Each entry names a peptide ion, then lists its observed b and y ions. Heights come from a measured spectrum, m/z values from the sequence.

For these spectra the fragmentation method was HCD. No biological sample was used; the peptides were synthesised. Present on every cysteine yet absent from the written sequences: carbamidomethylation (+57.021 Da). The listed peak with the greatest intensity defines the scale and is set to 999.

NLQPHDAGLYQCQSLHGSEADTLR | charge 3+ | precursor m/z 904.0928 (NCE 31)
175.119,473 = y1
228.134,355 = b2
356.193,426 = b3
389.251,581 = y3
493.239,428 = y9^2
575.315,125 = y5
593.297,129 = y11^2
737.341,182 = y13^2
848.411,999 = y8
882.902,166 = y15^2
985.470,655 = y9
1003.473,303 = y18^2
1003.961,211 = b18^2
1060.987,193 = y19^2
1098.554,214 = y10
1129.516,283 = y20^2
1178.043,698 = y21^2
1185.586,300 = y11

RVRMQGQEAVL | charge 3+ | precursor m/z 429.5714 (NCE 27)
132.102,296 = y1
231.170,61 = y2
336.192,14 = b5^2
364.703,13 = b6^2
428.732,78 = b7^2
493.253,642 = b8^2
528.772,999 = b9^2
578.306,652 = b10^2
1056.537,11 = b9

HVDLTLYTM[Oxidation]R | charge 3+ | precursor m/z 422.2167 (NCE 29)
175.119,261 = y1
212.105,27 = y3^2
233.126,18 = b4^2
237.135,458 = b2
293.636,83 = y4^2
322.154,140 = y2
352.162,524 = b3
423.202,999 = y3
465.246,521 = b4
566.293,461 = b5
586.265,875 = y4
679.377,162 = b6
699.349,167 = y5

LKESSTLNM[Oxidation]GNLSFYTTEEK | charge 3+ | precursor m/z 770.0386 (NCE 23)
147.113,15 = y1
242.186,34 = b2
276.155,20 = y2
371.229,12 = b3
385.682,6 = y6^2
405.198,14 = y3
437.237,11 = b8^2
458.261,13 = b4
459.216,12 = y7^2
502.732,13 = y8^2
506.246,30 = y4
510.755,30 = b9^2
539.266,11 = b10^2
545.293,15 = b5
559.274,12 = y9^2
596.287,80 = b11^2
607.293,80 = y5
616.296,4 = y10^2
646.341,21 = b6
652.829,101 = b12^2
696.345,38 = b13^2
718.324,19 = y12^2
759.425,39 = b7
770.357,999 = y6
775.346,42 = y13^2
851.411,5 = b15^2
873.468,27 = b8
882.411,8 = y15^2
917.425,130 = y7
925.927,7 = y16^2
969.443,5 = y17^2
1004.457,235 = y8
1020.503,9 = b9
1033.965,7 = y18^2
1077.525,7 = b10
1117.541,48 = y9
1191.567,21 = b11
1231.584,12 = y10
1288.606,26 = y11
1304.651,7 = b12
1391.683,5 = b13
1435.641,4 = y12

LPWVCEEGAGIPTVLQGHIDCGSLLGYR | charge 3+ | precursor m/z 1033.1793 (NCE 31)
175.119,355 = y1
211.144,577 = b2
338.182,60 = y2
395.204,266 = y3
397.223,874 = b3
496.292,403 = b4
508.288,130 = y4
645.817,210 = y11^2
656.323,128 = b5
674.327,191 = y12^2
738.357,155 = y13^2
765.425,144 = y7
785.365,177 = b6
794.899,142 = y14^2
844.433,64 = y15^2
914.408,162 = b7
925.456,384 = y8
943.483,999 = y17^2
971.429,51 = b8
972.985,55 = b18^2
1000.025,68 = y18^2
1028.536,300 = y19^2
1029.527,285 = b19^2
1040.483,498 = y9
1042.466,179 = b9
1064.054,74 = y20^2
1092.565,187 = y21^2
1099.488,263 = b10
1153.567,330 = y10
1157.086,81 = y22^2
1212.572,358 = b11
1221.608,90 = y23^2
1290.626,141 = y11
1301.623,203 = y24^2
1347.647,487 = y12
1351.157,110 = y25^2
1352.167,238 = b25^2
1380.678,130 = b26^2
1475.706,256 = y13
1588.790,197 = y14
1885.959,158 = y17

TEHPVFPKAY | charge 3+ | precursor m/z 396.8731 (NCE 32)
182.081,340 = y1
231.098,30 = b2
239.637,117 = y4^2
253.118,122 = y2
282.642,16 = b5^2
313.171,14 = y5^2
368.156,811 = b3
381.213,391 = y3
411.231,61 = y7^2
465.209,157 = b4
478.266,999 = y4
479.761,13 = y8^2
564.278,454 = b5
625.334,274 = y5
711.346,57 = b6
724.403,34 = y6
821.456,161 = y7

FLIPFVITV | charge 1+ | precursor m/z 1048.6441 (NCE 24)
261.160,48 = b2
374.244,44 = b3
618.365,43 = b5
675.408,999 = y6
717.433,690 = b6
788.492,91 = y7
830.517,381 = b7
931.565,161 = b8

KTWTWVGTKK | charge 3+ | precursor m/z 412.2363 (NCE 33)
147.113,152 = y1
217.142,46 = y4^2
230.150,185 = b2
266.676,33 = y5^2
275.208,229 = y2
352.182,19 = b5^2
376.255,89 = y3
416.229,64 = b3
433.277,999 = y4
517.277,177 = b4
532.345,456 = y5
703.356,136 = b5
718.425,83 = y6
819.472,82 = y7

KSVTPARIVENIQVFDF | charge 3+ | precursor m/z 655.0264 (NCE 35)
166.086,714 = y1
216.134,31 = b2
281.113,559 = y2
315.203,33 = b3
370.724,9 = b7^2
416.250,67 = b4
427.266,11 = b8^2
428.182,68 = y3
476.801,73 = b9^2
527.250,7 = y4
541.322,132 = b10^2
584.340,29 = b6
598.343,999 = b11^2
654.885,540 = b12^2
718.915,717 = b13^2
740.441,20 = b7
768.449,195 = b14^2
841.983,22 = b15^2
853.525,23 = b8
899.497,47 = b16^2
952.594,48 = b9
1081.636,44 = b10
1195.679,72 = b11
1308.763,61 = b12
1436.822,18 = b13

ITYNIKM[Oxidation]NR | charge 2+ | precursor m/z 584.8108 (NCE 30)
175.119,76 = y1
215.139,329 = b2
289.162,58 = y2
339.192,52 = y5^2
378.202,11 = b3
396.213,219 = y6^2
436.197,189 = y3
477.745,895 = y7^2
492.245,191 = b4
528.269,999 = y8^2
564.292,518 = y4
605.329,76 = b5
677.376,292 = y5
791.419,373 = y6
954.483,432 = y7
1055.530,102 = y8

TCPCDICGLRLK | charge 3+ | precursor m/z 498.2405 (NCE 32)
147.113,27 = y1
260.197,25 = y2
262.086,214 = b2
293.705,9 = y5^2
373.721,44 = y6^2
416.298,54 = y3
430.263,30 = y7^2
487.776,21 = y8^2
529.382,19 = y4
567.792,173 = y9^2
586.404,190 = y5
616.318,999 = y10^2
634.196,22 = b5
696.333,31 = y11^2
746.434,299 = y6
747.280,7 = b6
859.518,119 = y7
974.545,222 = y8
1134.576,176 = y9